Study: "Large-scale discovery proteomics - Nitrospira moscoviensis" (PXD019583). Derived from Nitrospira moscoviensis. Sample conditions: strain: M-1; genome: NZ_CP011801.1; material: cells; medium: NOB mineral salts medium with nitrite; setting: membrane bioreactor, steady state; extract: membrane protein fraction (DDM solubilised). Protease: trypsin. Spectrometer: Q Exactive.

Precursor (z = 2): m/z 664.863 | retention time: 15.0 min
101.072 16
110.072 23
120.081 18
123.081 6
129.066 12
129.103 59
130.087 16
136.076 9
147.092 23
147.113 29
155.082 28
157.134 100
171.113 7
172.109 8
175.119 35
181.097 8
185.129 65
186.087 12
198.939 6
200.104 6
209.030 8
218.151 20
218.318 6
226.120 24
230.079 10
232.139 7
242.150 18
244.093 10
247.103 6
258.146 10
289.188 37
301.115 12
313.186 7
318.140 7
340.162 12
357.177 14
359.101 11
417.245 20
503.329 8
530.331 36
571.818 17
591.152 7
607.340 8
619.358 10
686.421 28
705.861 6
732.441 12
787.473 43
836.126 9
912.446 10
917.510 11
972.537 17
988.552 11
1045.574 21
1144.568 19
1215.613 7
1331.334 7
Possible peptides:
1) IAGDGQTGVLQAAK, 99%
Monoisotopic mass: 1327.7096 Da; Share of listed intensity explained: 58%; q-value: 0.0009; Source protein: Large ribosomal subunit protein uL4 (rplD, A0A0K2G9L7); Position in protein: 155-168; Species: Nitrospira moscoviensis; Measured neutral mass: 1327.711 Da; Peptide ends: one end was not made by the enzyme; Order not shown by the fragments: I1-A2, G5-Q6, G8-V9
Identified fragments:
* 157.134 = a2
* 185.129 = b2
* 129.103 = y1-18
* 787.473 = y8
* 289.188 = y3
* 530.331 = y5
* 147.113 = y1
* 686.421 = y7
* 417.245 = y4
* 218.151 = y2
* 242.150 = b3
* 101.072 = Q immonium
* 130.087 = y1-17
* 357.177 = b4
* 129.066 = AG internal
* 186.087 = GQ internal
* 301.115 = DGQ internal
* 244.093 = AGD internal
* 258.146 = TGV internal
* 230.079 = GDG internal
* 172.109 = QA-28 internal
* 313.186 = LQA internal
* 200.104 = QA internal